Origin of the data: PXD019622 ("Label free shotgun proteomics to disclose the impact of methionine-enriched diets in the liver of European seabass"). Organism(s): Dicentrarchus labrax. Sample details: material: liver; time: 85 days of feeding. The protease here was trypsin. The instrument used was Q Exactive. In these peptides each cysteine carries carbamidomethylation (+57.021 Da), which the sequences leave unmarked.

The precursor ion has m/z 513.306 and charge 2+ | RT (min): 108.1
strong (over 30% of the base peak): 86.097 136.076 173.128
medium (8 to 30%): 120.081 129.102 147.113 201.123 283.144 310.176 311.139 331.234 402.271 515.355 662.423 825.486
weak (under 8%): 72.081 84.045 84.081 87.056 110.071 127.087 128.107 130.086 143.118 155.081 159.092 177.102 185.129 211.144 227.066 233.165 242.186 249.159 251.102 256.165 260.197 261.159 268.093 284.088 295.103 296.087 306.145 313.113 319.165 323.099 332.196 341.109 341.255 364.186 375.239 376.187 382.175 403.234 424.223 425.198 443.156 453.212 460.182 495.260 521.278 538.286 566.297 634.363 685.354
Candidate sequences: {"SLYFIAALK": "99%"}
Mods: none; Molecular formula: C51H80N10O12; Explained intensity: 79%; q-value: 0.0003; Protein match: Epidermal retinal dehydrogenase 2 (LOC127370060, A0A8P4K722); Position in protein: 266-274; Protein's organism: Dicentrarchus labrax; Precursor neutral mass: 1024.597 Da; Residues the ladder does not order: S1-L2
Peaks accounted for: 173.128 [a2]; 136.076 [imm(Y)]; 86.097 [imm(L/I)]; 120.081 [imm(F)]; 201.123 [b2]; 515.355 [y5]; 147.113 [y1]; 662.423 [y6]; 402.271 [y4]; 825.486 [y7]; 283.144 [int. YF-CO]; 129.102 [y1-H2O]; 311.139 [int. YF]; 331.234 [y3]; 260.197 [y2]; 403.234 [int. FIAA]; 256.165 [int. IAA]; 130.086 [y1-NH3]; 332.196 [int. FIA]; 84.081 [imm(K-NH3)]; 424.223 [int. LYF]; 233.165 [int. FI-CO]; 261.159 [int. FI]; 364.186 [b3]; 495.260 [int. YFIA]; 185.129 [int. IA]; 242.186 [y2-H2O]